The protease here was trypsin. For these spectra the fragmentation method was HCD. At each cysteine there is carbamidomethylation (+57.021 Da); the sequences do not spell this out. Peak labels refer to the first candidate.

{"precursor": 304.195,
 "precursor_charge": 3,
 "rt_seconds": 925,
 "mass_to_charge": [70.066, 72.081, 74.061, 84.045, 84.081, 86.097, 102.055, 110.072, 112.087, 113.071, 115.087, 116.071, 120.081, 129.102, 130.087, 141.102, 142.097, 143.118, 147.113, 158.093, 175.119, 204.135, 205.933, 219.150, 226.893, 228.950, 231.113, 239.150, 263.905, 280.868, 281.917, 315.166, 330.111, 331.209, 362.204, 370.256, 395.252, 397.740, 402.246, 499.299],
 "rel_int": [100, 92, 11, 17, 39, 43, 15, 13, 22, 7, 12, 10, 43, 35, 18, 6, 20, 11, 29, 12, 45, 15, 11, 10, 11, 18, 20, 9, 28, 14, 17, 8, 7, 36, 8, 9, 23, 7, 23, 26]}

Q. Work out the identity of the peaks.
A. y1 +R 175.119; y3 +GV 331.209; y4 +A 402.246; y5 +P 499.299; y1-NH3 158.093; y7-NH3++ 397.740; b2-NH3 239.150; b2-NH3++ 120.081; b3-NH3 395.252; imm P 70.066; imm V 72.081; imm R-NH3 112.087

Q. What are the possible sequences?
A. VRRPAGVR
Certainty: high, 99%
Not ruled out: -

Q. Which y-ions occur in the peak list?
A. y1, y3, y4 and y5.

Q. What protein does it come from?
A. pre-rRNA 2'-O-ribose RNA methyltransferase FTSJ3 (FTSJ3, Q8IY81), residues 811 to 818.